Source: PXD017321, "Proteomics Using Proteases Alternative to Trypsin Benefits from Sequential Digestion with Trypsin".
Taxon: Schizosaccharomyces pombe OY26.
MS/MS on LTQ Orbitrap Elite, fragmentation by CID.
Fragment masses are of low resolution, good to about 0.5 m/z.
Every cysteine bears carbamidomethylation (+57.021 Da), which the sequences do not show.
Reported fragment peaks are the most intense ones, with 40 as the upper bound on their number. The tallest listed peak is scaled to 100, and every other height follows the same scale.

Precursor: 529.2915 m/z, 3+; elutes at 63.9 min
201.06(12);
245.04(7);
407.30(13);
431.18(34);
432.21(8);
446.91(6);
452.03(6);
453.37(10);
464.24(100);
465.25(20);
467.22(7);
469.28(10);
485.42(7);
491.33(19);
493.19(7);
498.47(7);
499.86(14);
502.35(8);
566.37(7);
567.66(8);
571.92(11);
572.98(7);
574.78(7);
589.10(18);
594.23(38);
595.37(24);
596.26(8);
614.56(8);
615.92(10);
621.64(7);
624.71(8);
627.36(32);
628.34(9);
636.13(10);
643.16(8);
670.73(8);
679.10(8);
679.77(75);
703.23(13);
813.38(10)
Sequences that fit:
1. DISKLALRSKEYY (confidence 90%)
Precursor error: +1.0 ppm
Matched intensity: 27%
Cleavages seen: 6 of 12
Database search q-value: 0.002
Protein: Apoptosis-inducing factor 1 (aif1, Q10499)
Observed mass: 1584.853 Da
Peaks accounted for:
  201.06 a2
  453.37 y11+++
  469.28 b12+++
  491.33 y12+++
  571.92 y9++
  621.64 b11++
  636.13 y10++
  679.77 y11++
  703.23 b12++